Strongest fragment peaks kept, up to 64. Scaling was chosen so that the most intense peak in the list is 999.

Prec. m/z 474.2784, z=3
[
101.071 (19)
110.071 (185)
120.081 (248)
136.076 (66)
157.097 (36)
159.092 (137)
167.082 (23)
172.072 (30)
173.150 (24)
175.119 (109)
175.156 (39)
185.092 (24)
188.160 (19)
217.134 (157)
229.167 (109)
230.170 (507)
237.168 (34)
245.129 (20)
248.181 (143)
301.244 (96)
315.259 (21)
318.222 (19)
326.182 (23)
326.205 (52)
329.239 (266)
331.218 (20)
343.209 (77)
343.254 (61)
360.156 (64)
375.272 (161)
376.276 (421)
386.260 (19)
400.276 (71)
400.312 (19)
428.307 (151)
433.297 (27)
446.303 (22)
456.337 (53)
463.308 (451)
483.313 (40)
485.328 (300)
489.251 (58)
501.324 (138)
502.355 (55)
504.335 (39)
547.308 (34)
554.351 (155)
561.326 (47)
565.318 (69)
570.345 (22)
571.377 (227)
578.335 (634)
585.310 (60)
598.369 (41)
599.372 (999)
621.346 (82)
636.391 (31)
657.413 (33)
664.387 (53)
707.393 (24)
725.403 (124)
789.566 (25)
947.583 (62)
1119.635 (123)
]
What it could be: {"(+229.16)-VVGNPFDSK(+229.16)": 0.99}
Mods: a TMT 6/10/11-plex tag on the N-terminus and a TMT 6/10/11-plex tag on K9; Formula: C59[13C]8H107N13[15N]2O18; Theoretical neutral mass: 1419.8128 Da; Explained intensity: 64%; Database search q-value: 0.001; From protein: Aldehyde dehydrogenase, mitochondrial (ALDH2, P05091); Location: 347-355; Measured neutral mass: 1419.813 Da; Order taken from the database: none
Annotated peaks:
[
101.071 (19) [unassigned]
110.071 (185) [unassigned]
120.081 (248) [imm(F)]
136.076 (66) [unassigned]
157.097 (36) [int. VG]
159.092 (137) [unassigned]
167.082 (23) [unassigned]
172.072 (30) [int. GN]
173.150 (24) [unassigned]
175.119 (109) [unassigned]
175.156 (39) [unassigned]
185.092 (24) [unassigned]
188.160 (19) [unassigned]
217.134 (157) [int. PF-28]
229.167 (109) [unassigned]
230.170 (507) [tag ion]
237.168 (34) [unassigned]
245.129 (20) [int. PF]
248.181 (143) [unassigned]
301.244 (96) [a1]
315.259 (21) [unassigned]
318.222 (19) [unassigned]
326.182 (23) [unassigned]
326.205 (52) [unassigned]
329.239 (266) [b1]
331.218 (20) [unassigned]
343.209 (77) [unassigned]
343.254 (61) [unassigned]
360.156 (64) [int. PFD]
375.272 (161) [unassigned]
376.276 (421) [y1]
386.260 (19) [unassigned]
400.276 (71) [unassigned]
400.312 (19) [a2]
428.307 (151) [b2]
433.297 (27) [unassigned]
446.303 (22) [unassigned]
456.337 (53) [unassigned]
463.308 (451) [y2]
483.313 (40) [unassigned]
485.328 (300) [b3]
489.251 (58) [unassigned]
501.324 (138) [unassigned]
502.355 (55) [unassigned]
504.335 (39) [unassigned]
547.308 (34) [unassigned]
554.351 (155) [unassigned]
561.326 (47) [unassigned]
565.318 (69) [unassigned]
570.345 (22) [unassigned]
571.377 (227) [a4]
578.335 (634) [y3]
585.310 (60) [unassigned]
598.369 (41) [unassigned]
599.372 (999) [b4]
621.346 (82) [unassigned]
636.391 (31) [unassigned]
657.413 (33) [unassigned]
664.387 (53) [unassigned]
707.393 (24) [y4-18]
725.403 (124) [y4]
789.566 (25) [unassigned]
947.583 (62) [unassigned]
1119.635 (123) [unassigned]
]

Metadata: The sample was prepared from Homo sapiens. Digestion of the proteins employed trypsin. Instrument: Q Exactive HF-X. These are deconvoluted peaks, so an ion of higher charge, the precursor included, can appear at its 1+ m/z.